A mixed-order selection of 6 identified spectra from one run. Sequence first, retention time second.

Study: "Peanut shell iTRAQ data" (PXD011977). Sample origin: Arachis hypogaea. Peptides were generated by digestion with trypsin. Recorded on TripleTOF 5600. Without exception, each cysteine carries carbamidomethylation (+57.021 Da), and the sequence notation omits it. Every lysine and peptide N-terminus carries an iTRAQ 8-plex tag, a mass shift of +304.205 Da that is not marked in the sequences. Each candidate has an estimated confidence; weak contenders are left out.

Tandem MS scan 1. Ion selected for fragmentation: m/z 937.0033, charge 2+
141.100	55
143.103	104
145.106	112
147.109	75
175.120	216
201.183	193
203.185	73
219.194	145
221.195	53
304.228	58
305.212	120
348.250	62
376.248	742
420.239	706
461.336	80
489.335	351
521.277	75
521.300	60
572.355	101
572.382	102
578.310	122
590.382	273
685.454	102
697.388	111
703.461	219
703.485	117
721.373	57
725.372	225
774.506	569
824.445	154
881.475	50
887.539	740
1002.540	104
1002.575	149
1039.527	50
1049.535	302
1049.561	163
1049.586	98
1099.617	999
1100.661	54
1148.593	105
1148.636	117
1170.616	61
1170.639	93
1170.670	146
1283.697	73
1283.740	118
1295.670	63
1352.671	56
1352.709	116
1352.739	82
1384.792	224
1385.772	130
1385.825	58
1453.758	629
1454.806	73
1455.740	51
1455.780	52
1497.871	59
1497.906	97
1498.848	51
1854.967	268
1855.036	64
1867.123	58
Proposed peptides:
- DTGFVGSALTSNMIR (prob. 90%)
Annotation:
141.100	55	?
143.103	104	?
145.106	112	?
147.109	75	?
175.120	216	y1+
201.183	193	?
203.185	73	?
219.194	145	?
221.195	53	?
304.228	58	?
305.212	120	intact tag
348.250	62	?
376.248	742	?
420.239	706	b1+
461.336	80	?
489.335	351	?
521.277	75	b2+
521.300	60	?
572.355	101	?
572.382	102	?
578.310	122	b3+
590.382	273	?
685.454	102	?
697.388	111	?
703.461	219	?
703.485	117	?
721.373	57	y6+
725.372	225	b4+
774.506	569	?
824.445	154	b5+
881.475	50	b6+
887.539	740	?
1002.540	104	?
1002.575	149	?
1039.527	50	b8+
1049.535	302	y10+
1049.561	163	?
1049.586	98	?
1099.617	999	?
1100.661	54	?
1148.593	105	y11+
1148.636	117	?
1170.616	61	?
1170.639	93	?
1170.670	146	?
1283.697	73	?
1283.740	118	?
1295.670	63	y12+
1352.671	56	?
1352.709	116	y13+
1352.739	82	?
1384.792	224	?
1385.772	130	?
1385.825	58	?
1453.758	629	y14+
1454.806	73	?
1455.740	51	?
1455.780	52	?
1497.871	59	?
1497.906	97	?
1498.848	51	?
1854.967	268	?
1855.036	64	?
1867.123	58	?
Elution time: 31.6 minutes

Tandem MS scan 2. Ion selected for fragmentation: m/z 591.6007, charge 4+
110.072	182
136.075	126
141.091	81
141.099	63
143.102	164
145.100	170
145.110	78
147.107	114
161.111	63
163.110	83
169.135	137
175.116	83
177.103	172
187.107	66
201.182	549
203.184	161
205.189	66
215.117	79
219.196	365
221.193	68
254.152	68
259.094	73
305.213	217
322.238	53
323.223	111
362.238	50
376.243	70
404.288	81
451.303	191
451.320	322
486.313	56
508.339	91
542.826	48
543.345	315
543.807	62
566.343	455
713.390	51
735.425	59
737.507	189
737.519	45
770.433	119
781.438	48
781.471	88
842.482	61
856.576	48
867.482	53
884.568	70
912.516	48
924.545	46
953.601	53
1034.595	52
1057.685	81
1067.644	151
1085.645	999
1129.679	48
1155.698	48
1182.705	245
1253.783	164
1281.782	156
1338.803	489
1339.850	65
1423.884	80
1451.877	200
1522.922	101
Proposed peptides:
- KFSNPVGLAAGFDK (prob. 99%)
Annotation:
110.072	182	?
136.075	126	?
141.091	81	?
141.099	63	?
143.102	164	?
145.100	170	?
145.110	78	?
147.107	114	?
161.111	63	?
163.110	83	?
169.135	137	?
175.116	83	?
177.103	172	?
187.107	66	?
201.182	549	?
203.184	161	?
205.189	66	?
215.117	79	?
219.196	365	?
221.193	68	?
254.152	68	int PVG
259.094	73	?
305.213	217	intact tag
322.238	53	?
323.223	111	?
362.238	50	?
376.243	70	?
404.288	81	?
451.303	191	?
451.320	322	y1+
486.313	56	b3++
508.339	91	?
542.826	48	?
543.345	315	?
543.807	62	?
566.343	455	y2+
713.390	51	?
735.425	59	?
737.507	189	b1+
737.519	45	?
770.433	119	y4+
781.438	48	?
781.471	88	?
842.482	61	?
856.576	48	a2+
867.482	53	?
884.568	70	b2+
912.516	48	y6+
924.545	46	?
953.601	53	b3-H2O+
1034.595	52	?
1057.685	81	?
1067.644	151	b4-H2O+
1085.645	999	b4+
1129.679	48	?
1155.698	48	?
1182.705	245	b5+
1253.783	164	a6+
1281.782	156	b6+
1338.803	489	b7+
1339.850	65	?
1423.884	80	a8+
1451.877	200	b8+
1522.922	101	b9+
Elution time: 25.9 minutes

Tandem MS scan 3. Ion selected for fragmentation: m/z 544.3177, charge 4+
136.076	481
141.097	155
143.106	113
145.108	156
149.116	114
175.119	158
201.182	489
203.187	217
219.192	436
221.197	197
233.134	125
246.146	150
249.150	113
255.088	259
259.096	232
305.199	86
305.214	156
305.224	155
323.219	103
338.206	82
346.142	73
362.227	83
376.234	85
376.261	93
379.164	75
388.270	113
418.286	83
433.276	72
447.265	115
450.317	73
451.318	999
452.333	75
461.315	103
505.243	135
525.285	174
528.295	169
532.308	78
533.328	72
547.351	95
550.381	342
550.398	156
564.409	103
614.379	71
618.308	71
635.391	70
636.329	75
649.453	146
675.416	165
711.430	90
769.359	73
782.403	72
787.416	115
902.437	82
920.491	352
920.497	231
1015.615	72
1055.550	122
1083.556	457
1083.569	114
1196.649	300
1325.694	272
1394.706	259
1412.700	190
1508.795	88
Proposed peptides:
- RVDMNYLESLVVK (prob. 99%)
Annotation:
136.076	481	imm Y
141.097	155	?
143.106	113	?
145.108	156	?
149.116	114	?
175.119	158	?
201.182	489	?
203.187	217	?
219.192	436	?
221.197	197	?
233.134	125	?
246.146	150	?
249.150	113	?
255.088	259	?
259.096	232	?
305.199	86	?
305.214	156	intact tag
305.224	155	?
323.219	103	?
338.206	82	b3++
346.142	73	int VDM
362.227	83	?
376.234	85	?
376.261	93	?
379.164	75	?
388.270	113	?
418.286	83	?
433.276	72	?
447.265	115	?
450.317	73	?
451.318	999	y1+
452.333	75	?
461.315	103	b1+
505.243	135	?
525.285	174	?
528.295	169	?
532.308	78	?
533.328	72	?
547.351	95	?
550.381	342	y2+
550.398	156	?
564.409	103	?
614.379	71	?
618.308	71	?
635.391	70	?
636.329	75	?
649.453	146	y3+
675.416	165	b3+
711.430	90	?
769.359	73	?
782.403	72	?
787.416	115	?
902.437	82	?
920.491	352	b5+
920.497	231	?
1015.615	72	?
1055.550	122	?
1083.556	457	b6+
1083.569	114	?
1196.649	300	b7+
1325.694	272	b8+
1394.706	259	b9-H2O+
1412.700	190	b9+
1508.795	88	b10-NH3+
Elution time: 38.4 minutes

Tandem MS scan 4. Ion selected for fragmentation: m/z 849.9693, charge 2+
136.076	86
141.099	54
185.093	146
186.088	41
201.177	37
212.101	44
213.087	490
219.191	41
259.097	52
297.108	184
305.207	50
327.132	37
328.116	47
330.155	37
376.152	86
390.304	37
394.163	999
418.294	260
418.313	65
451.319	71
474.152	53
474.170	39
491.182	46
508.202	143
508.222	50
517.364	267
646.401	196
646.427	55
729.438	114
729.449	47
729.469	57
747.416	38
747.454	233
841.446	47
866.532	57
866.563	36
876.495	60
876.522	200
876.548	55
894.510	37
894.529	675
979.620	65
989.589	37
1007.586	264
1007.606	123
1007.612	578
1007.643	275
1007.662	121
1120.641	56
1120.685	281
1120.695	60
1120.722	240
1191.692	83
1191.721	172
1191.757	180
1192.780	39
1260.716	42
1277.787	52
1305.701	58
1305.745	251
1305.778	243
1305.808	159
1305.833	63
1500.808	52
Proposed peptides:
- LVETFLLANPDY (prob. 99%)
Annotation:
136.076	86	imm Y
141.099	54	?
185.093	146	int PD-CO
186.088	41	int AN
201.177	37	?
212.101	44	int NP
213.087	490	int PD
219.191	41	?
259.097	52	?
297.108	184	y2+
305.207	50	?
327.132	37	int NPD
328.116	47	?
330.155	37	?
376.152	86	y3-H2O+
390.304	37	a1+
394.163	999	y3+
418.294	260	b1+
418.313	65	?
451.319	71	?
474.152	53	?
474.170	39	?
491.182	46	y4-NH3+
508.202	143	y4+
508.222	50	?
517.364	267	b2+
646.401	196	b3+
646.427	55	?
729.438	114	?
729.449	47	b4-H2O+
729.469	57	?
747.416	38	?
747.454	233	b4+
841.446	47	precursor-NH3++
866.532	57	a5+
866.563	36	?
876.495	60	?
876.522	200	b5-H2O+
876.548	55	?
894.510	37	?
894.529	675	b5+
979.620	65	?
989.589	37	b6-H2O+
1007.586	264	?
1007.606	123	b6+
1007.612	578	?
1007.643	275	?
1007.662	121	?
1120.641	56	?
1120.685	281	?
1120.695	60	b7+
1120.722	240	?
1191.692	83	?
1191.721	172	b8+
1191.757	180	?
1192.780	39	?
1260.716	42	?
1277.787	52	?
1305.701	58	?
1305.745	251	?
1305.778	243	b9+
1305.808	159	?
1305.833	63	?
1500.808	52	b11-NH3+
Elution time: 58.5 minutes

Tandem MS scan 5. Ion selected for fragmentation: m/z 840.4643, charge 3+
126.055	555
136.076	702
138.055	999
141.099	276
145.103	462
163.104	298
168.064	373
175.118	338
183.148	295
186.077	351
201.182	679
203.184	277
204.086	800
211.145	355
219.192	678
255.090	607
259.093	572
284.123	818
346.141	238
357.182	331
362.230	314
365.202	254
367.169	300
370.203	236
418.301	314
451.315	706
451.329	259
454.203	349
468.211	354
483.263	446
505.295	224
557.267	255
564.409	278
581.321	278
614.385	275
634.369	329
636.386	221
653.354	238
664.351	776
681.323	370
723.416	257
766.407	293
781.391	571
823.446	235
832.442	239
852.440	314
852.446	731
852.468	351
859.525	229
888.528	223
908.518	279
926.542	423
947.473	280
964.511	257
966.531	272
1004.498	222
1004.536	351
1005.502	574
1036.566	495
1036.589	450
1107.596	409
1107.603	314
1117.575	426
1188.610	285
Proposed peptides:
- EAEFALAALMEIPSQYK (prob. 99%)
Annotation:
126.055	555	?
136.076	702	imm Y
138.055	999	?
141.099	276	?
145.103	462	?
163.104	298	?
168.064	373	?
175.118	338	?
183.148	295	?
186.077	351	?
201.182	679	?
203.184	277	?
204.086	800	?
211.145	355	?
219.192	678	?
255.090	607	?
259.093	572	?
284.123	818	?
346.141	238	?
357.182	331	?
362.230	314	?
365.202	254	?
367.169	300	?
370.203	236	?
418.301	314	?
451.315	706	y1+
451.329	259	?
454.203	349	?
468.211	354	?
483.263	446	?
505.295	224	b2+
557.267	255	?
564.409	278	?
581.321	278	?
614.385	275	y2+
634.369	329	?
636.386	221	?
653.354	238	?
664.351	776	?
681.323	370	?
723.416	257	?
766.407	293	?
781.391	571	b4+
823.446	235	?
832.442	239	?
852.440	314	b5+
852.446	731	?
852.468	351	?
859.525	229	?
888.528	223	?
908.518	279	y5-H2O+
926.542	423	y5+
947.473	280	?
964.511	257	?
966.531	272	?
1004.498	222	?
1004.536	351	?
1005.502	574	?
1036.566	495	b7+
1036.589	450	?
1107.596	409	b8+
1107.603	314	?
1117.575	426	?
1188.610	285	?
Elution time: 57.4 minutes

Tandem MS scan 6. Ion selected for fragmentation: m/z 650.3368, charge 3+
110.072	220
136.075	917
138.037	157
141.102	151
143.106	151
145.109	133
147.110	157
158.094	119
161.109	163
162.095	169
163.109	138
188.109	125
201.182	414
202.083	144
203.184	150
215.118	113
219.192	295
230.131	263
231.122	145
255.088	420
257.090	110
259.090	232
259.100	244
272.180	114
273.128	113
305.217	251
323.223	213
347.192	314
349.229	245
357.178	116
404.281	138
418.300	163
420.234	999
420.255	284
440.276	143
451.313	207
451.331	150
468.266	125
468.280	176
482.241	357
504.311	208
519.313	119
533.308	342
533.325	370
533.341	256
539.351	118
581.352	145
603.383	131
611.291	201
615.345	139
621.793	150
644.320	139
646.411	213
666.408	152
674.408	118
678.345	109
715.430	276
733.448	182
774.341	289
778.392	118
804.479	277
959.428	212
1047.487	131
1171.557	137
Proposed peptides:
- DILSAVSNAYEYSGR (prob. 99%)
Annotation:
110.072	220	?
136.075	917	imm Y
138.037	157	?
141.102	151	?
143.106	151	?
145.109	133	?
147.110	157	?
158.094	119	y1-NH3+
161.109	163	?
162.095	169	?
163.109	138	?
188.109	125	?
201.182	414	?
202.083	144	?
203.184	150	?
215.118	113	?
219.192	295	?
230.131	263	?
231.122	145	?
255.088	420	?
257.090	110	?
259.090	232	?
259.100	244	?
272.180	114	?
273.128	113	?
305.217	251	?
323.223	213	?
347.192	314	?
349.229	245	?
357.178	116	?
404.281	138	?
418.300	163	?
420.234	999	b1+
420.255	284	?
440.276	143	?
451.313	207	?
451.331	150	?
468.266	125	?
468.280	176	?
482.241	357	y4+
504.311	208	?
519.313	119	?
533.308	342	?
533.325	370	b2+
533.341	256	?
539.351	118	?
581.352	145	?
603.383	131	?
611.291	201	?
615.345	139	?
621.793	150	?
644.320	139	precursor-H2O+++
646.411	213	b3+
666.408	152	?
674.408	118	?
678.345	109	?
715.430	276	b4-H2O+
733.448	182	b4+
774.341	289	y6+
778.392	118	?
804.479	277	b5+
959.428	212	y8+
1047.487	131	?
1171.557	137	?
Elution time: 38.4 minutes